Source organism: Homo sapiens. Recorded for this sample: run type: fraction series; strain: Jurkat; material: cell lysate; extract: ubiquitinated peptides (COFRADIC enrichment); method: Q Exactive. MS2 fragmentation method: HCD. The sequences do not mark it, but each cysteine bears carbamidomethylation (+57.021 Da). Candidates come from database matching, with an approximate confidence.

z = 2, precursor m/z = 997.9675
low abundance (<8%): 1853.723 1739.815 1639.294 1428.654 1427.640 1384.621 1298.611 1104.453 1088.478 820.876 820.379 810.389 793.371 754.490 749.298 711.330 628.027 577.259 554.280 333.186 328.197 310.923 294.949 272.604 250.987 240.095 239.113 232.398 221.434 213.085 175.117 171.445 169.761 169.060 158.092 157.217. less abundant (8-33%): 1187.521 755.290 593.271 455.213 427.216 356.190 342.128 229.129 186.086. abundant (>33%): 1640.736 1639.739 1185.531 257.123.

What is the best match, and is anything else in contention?
NAAVPDEIPPLEGDEDASR
P(correct): 0.99

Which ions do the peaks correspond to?
y11 1185.531, y15+i 1640.736, y15 1639.739, b3 257.123, b2 186.086, y11^2 593.271, b4 356.190, internal-PDEI 455.213, internal-PDE 342.128, a3 229.129, y12 1298.611, y10 1088.478, b8 810.389, b8-NH3 793.371, y7 749.298, y3 333.186, y13+i 1428.654, y15^2 820.379, a4 328.197, y13 1427.640, y5 577.259, a2 158.092, b2-NH3 169.060, b3-NH3 240.095, b3-H2O 239.113, internal-PD 213.085, y1 175.117

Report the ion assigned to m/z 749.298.
The peak at m/z 749.298 is the ion y7, which here means the last 7 residues (GDEDASR), charge 1+.

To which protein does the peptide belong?
Heat shock protein HSP 90-beta (HSP90AB1, P08238), residues 701 to 719.

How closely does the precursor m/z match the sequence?
Calc. m/z 997.9687, error -1.2 ppm.